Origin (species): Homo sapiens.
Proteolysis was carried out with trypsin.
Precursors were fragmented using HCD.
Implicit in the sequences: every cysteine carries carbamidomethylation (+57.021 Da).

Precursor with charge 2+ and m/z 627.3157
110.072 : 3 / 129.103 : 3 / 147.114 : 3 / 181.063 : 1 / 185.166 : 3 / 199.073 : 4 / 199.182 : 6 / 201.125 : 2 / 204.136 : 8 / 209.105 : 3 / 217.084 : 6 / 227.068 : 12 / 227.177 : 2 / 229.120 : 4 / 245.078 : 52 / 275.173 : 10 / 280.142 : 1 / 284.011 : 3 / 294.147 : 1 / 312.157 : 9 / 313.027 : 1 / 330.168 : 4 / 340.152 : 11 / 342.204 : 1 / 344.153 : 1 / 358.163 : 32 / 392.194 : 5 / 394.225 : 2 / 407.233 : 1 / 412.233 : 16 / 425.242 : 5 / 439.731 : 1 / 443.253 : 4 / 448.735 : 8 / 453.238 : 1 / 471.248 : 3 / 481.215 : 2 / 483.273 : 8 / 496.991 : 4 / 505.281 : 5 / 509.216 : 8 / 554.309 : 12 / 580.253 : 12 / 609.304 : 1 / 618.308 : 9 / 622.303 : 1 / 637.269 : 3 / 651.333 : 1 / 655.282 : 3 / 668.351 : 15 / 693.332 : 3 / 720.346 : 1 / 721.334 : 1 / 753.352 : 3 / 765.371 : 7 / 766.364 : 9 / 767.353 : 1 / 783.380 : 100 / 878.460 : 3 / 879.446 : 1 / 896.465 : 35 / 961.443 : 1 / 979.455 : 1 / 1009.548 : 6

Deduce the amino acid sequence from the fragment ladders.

The precursor sits at m/z 627.3157 with charge 2+, so the neutral mass is 1252.617 Da.

y series read C-terminus first; origin at water plus a proton (19.018):
y1 147.114: +128.096 = K
y2 204.136: +57.022 = G
y3 275.173: +71.037 = A
y4 412.233: +137.060 = H
y5 483.273: +71.040 = A
y6 554.309: +71.036 = A
y7 668.351: +114.042 = N
y8 783.380: +115.029 = tentatively D
y9 896.465: +113.085 = L/I
y10 1009.548: +113.083 = L/I
The last y ion falls 244.08 short of MH+, which corresponds to perhaps D + E, or M(+15.99) + P (order unknown)

Series: b; read from: N-terminus; start: a proton (1.007):
b2 245.078: +244.071 = perhaps D + E, or M(+15.99) + P (order unknown)
b3 358.163: +113.085 = L/I
b4 471.248: +113.085 = L/I
b ion 979.455: +508.207 = a gap, not read here
MH+ minus water minus the last b ion: 256.16 = perhaps K + Q (order unknown)

These steps get as far as <gap 244.071>LL<gap 115.029>NAAHAGK, leaving the gaps open. Read L as L or I.

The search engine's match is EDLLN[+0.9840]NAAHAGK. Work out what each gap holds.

244.071: ED, 244.070 by calculation
115.029: N[+0.9840], 115.027 by calculation
The peptide's calculated mass is 1252.605 Da.

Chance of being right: 0.99
What each peak is:
immonium H	110.072
y1-H2O	129.103
y1	147.114
LL-CO internal	199.182
DL-CO internal	201.125
y2	204.136
AH internal	209.105
a2	217.084
b2-H2O	227.068
LL internal	227.177
DL internal	229.120
b2	245.078
y3	275.173
AAH internal	280.142
a3	330.168
b3-H2O	340.152
DLL internal	342.204
b3	358.163
y8^2	392.194
y4-H2O	394.225
y4	412.233
a4	443.253
y9^2	448.735
b4-H2O	453.238
b4	471.248
y5	483.273
y10^2	505.281
y6	554.309
precursor-H2O^2	618.308
y7	668.351
b7-H2O	753.352
y8	783.380
y9-NH3	879.446
y9	896.465
b9-H2O	961.443
b9	979.455
y10	1009.548